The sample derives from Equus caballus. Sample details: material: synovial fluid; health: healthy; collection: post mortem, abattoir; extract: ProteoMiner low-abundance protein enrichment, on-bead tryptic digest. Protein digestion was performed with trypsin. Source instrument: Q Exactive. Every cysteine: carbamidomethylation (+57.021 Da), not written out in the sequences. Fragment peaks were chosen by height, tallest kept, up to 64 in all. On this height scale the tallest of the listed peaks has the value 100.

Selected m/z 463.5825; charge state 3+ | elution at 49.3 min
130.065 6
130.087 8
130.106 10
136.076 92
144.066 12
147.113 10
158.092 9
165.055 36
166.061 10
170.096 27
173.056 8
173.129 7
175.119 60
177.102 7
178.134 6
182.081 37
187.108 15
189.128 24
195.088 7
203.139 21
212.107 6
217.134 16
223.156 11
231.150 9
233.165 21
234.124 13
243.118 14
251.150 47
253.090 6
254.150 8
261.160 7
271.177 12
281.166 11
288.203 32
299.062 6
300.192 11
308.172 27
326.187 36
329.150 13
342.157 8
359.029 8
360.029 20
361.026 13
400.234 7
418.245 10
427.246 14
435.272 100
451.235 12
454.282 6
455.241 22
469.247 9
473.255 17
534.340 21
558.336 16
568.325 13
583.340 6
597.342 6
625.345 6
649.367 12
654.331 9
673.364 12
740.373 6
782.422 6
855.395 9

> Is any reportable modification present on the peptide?
No, none to report.

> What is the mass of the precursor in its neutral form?
Result 1387.726 Da; calc: (m/z − 1.00728) × 3.

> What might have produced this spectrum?
LHGFLGDDVFLR - 0.99

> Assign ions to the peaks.
158.092 [y1-17], 175.119 [y1], 223.156 [a2], 251.150 [b2], 271.177 [y2-17], 288.203 [y2], 308.172 [b3], 342.157 [internal-HGF], 418.245 [y3-17], 427.246 [a4], 435.272 [y3], 455.241 [b4], 534.340 [y4], 568.325 [b5], 625.345 [b6], 649.367 [y5], 740.373 [b7], 855.395 [b8]

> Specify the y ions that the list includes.
y1, y2, y3, y4 and y5.